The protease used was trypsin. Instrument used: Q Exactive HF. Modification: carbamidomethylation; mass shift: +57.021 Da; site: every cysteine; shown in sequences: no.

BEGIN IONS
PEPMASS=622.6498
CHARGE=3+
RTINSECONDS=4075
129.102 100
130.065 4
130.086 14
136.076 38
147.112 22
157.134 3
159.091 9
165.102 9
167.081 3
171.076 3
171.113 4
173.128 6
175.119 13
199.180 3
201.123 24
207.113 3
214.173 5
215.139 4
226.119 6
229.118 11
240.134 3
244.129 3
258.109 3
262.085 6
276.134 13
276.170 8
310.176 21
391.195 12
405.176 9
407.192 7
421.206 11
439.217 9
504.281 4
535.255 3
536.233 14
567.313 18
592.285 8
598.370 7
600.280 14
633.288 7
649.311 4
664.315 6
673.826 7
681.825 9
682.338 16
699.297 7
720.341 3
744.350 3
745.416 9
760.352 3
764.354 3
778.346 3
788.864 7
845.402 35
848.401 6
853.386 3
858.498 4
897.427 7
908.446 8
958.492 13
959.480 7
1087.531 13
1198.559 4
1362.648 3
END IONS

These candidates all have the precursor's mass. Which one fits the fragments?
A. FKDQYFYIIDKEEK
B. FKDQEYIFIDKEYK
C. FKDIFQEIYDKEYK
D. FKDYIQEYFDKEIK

Answer: C

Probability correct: 99%
Peak assignments: 147.11 is y1, 310.18 is y2, 439.22 is y3, 567.31 is y4, 682.34 is y5, 845.40 is y6, 958.49 is y7, 1087.53 is y8, 1362.65 is y10, 681.83 is y10²⁺, 276.17 is b2, 391.20 is b3, 504.28 is b4, 908.45 is b7, 129.10 is y1-H2O, 130.09 is y1-NH3, 421.21 is y3-H2O, 1198.56 is y9-NH3, 244.13 is b4-NH3²⁺, 201.12 is internal DI-CO, 229.12 is internal DI, 258.11 is internal QE, 276.13 is internal FQ, 405.18 is internal FQE, 407.19 is internal YDK, 536.23 is internal YDKE, 136.08 is imm Y